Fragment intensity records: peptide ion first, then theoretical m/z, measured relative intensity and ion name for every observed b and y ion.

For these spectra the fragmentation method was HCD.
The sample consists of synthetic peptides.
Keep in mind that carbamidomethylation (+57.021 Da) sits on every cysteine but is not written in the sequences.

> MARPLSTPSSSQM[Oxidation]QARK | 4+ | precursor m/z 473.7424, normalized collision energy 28
147.113	8	y1
203.085	1	b2
285.165	3	b5(2+)
359.186	6	b3
379.189	45	y10(3+)
412.872	3	y11(3+)
432.721	4	y7(2+)
456.239	3	b4
476.237	15	y8(2+)
502.310	5	y4
519.753	38	y9(2+)
563.962	5	y15(3+)
568.280	100	y10(2+)
569.323	16	b5
587.641	23	y16(3+)
618.804	6	y11(2+)
649.345	6	y5
656.355	22	b6
662.320	7	y12(2+)
757.403	22	b7
767.388	2	y14(2+)
1038.500	2	y9

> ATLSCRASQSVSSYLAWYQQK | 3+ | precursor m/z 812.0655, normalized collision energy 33
147.113	58	y1
173.092	32	b2
403.230	36	y3
531.753	54	b10(2+)
566.293	100	y4
752.373	82	y5
823.410	95	y6
847.409	35	b8
936.494	68	y7
975.468	33	b9
1062.500	47	b10
1186.589	26	y9
1248.600	26	b12
1273.621	42	y10

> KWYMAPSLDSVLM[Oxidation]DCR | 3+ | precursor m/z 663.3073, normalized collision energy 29
175.119	16	y1
335.150	41	y2
355.652	20	y5(2+)
405.186	10	y6(2+)
450.177	29	y3
590.279	7	b10(2+)
597.212	56	y4
609.285	15	b4
639.813	4	b11(2+)
680.323	57	b5
710.296	100	y5
809.364	15	y6
864.407	26	b7
896.396	20	y7
977.491	10	b8
1011.423	19	y8
1092.518	12	b9
1179.550	17	b10

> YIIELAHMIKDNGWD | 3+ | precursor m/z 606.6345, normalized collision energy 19
134.045	4	y1
277.155	29	b2
320.124	1	y2
377.146	1	y3
390.239	2	b3
420.734	1	b7(2+)
486.255	1	b8(2+)
519.281	1	b4
558.251	1	y9(2+)
593.769	2	y10(2+)
606.844	20	b10(2+)
632.365	1	b5
650.311	3	y11(2+)
703.403	1	b6
714.832	11	y12(2+)
721.379	1	b12(2+)
734.310	1	y6
749.890	2	b13(2+)
771.375	100	y13(2+)
827.917	8	y14(2+)
842.929	3	b14(2+)
847.394	1	y7
971.502	1	b8
978.435	1	y8
1084.586	2	b9
1115.494	1	y9

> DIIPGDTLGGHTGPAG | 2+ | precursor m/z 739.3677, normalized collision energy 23
229.118	20	b2
244.129	1	y3
301.151	1	y4
342.202	11	b3
402.198	1	y5
439.255	1	b4
539.257	1	y6
568.770	100	y13(2+)
596.279	1	y7
611.304	1	b6
625.312	12	y14(2+)
653.300	4	y8
701.852	1	b15(2+)
712.351	1	b7
766.384	1	y9
825.435	1	b8
867.432	1	y10
882.457	1	b9
982.459	1	y11
1039.480	1	y12
1076.537	1	b11
1136.533	30	y13
1249.617	1	y14

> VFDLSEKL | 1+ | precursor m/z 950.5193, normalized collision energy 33
247.144	15	b2
260.197	30	y2
362.171	100	b3
389.239	11	y3
475.255	8	b4
476.271	22	y4
562.287	9	b5
589.356	9	y5
704.383	5	y6
851.451	7	y7

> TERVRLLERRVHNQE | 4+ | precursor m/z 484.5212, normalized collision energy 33
148.060	42	y1
231.098	8	b2
276.119	6	y2
321.688	30	b5(2+)
378.230	4	b6(2+)
385.232	7	b9(3+)
390.162	8	y3
434.772	4	b7(2+)
437.265	51	b10(3+)
469.749	100	y7(2+)
483.939	10	y11(3+)
499.293	33	b8(2+)
515.974	38	b12(3+)
516.962	17	y12(3+)
527.221	9	y4
553.989	52	b13(3+)
568.996	4	y13(3+)
577.344	6	b9(2+)
596.675	18	b14(3+)
647.355	21	y10(2+)
782.390	3	y6